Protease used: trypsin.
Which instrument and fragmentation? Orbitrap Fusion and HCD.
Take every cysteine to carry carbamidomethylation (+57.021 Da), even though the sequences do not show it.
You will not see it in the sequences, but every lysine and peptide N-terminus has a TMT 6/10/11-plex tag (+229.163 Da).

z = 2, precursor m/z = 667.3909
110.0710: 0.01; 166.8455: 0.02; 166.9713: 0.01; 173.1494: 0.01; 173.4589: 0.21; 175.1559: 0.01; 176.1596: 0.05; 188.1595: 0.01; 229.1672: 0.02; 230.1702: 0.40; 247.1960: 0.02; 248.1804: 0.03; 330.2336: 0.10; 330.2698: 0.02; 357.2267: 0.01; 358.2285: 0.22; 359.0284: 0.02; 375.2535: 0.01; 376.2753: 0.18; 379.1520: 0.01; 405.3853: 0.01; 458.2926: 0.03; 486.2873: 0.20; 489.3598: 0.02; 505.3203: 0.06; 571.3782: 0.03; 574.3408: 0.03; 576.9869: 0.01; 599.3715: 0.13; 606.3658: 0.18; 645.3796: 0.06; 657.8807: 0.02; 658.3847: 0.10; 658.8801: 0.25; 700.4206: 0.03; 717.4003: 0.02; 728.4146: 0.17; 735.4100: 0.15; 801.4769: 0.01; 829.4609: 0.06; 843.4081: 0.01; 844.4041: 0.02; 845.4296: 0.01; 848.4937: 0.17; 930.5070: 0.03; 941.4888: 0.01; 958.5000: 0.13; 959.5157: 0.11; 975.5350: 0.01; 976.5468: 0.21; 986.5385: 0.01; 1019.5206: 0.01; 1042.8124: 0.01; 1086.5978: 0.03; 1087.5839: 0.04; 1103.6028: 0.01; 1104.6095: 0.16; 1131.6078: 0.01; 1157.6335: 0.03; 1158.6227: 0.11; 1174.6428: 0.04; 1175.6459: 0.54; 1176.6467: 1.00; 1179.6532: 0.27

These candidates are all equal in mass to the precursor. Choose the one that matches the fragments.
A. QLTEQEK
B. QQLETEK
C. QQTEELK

The answer is QQLETEK, option B.

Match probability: 0.99
Assignments:
376.2753	y1
505.3203	y2
606.3658	y3
735.4100	y4
848.4937	y5
976.5468	y6
358.2285	b1
486.2873	b2
599.3715	b3
728.4146	b4
829.4609	b5
958.5000	b6
717.4003	y4-H2O
959.5157	y6-NH3
330.2336	a1
458.2926	a2
571.3782	a3
700.4206	a4
930.5070	a6
658.3847	parent-H2O²⁺
658.8801	parent-NH3²⁺
230.1702	intact tag